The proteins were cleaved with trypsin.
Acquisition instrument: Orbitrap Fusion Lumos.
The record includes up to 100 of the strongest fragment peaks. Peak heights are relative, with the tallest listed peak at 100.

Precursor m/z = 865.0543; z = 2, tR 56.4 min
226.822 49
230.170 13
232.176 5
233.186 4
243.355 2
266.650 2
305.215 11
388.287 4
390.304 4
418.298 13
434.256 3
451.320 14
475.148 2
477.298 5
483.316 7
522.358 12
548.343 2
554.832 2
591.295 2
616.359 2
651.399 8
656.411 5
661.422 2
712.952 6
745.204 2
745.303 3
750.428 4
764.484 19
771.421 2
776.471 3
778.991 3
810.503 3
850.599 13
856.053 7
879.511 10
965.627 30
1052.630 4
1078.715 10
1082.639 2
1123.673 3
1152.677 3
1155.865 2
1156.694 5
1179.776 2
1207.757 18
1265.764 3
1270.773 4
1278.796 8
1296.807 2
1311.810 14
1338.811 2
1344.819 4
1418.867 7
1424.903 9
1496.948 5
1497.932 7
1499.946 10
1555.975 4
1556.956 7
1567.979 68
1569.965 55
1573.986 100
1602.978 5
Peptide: [+304.2071]-IK[+304.2071]DIEAK[+304.2071] [more likely than not, 65%] or [+304.2071]-LK[+304.2071]DLEAK[+304.2071] [less likely, 35%]
Fragment ions for the first candidate:
cleaved tag	305.215
a1	390.304
b1	418.298
y1	451.320
y2	522.358
y3	651.399
y6(2+)	656.411
int K[+304.2071]DI	661.422
y4	764.484
b2	850.599
prec-H2O(2+)	856.053
y5	879.511
b3	965.627
b4	1078.715
b5	1207.757
b6	1278.796
y6	1311.810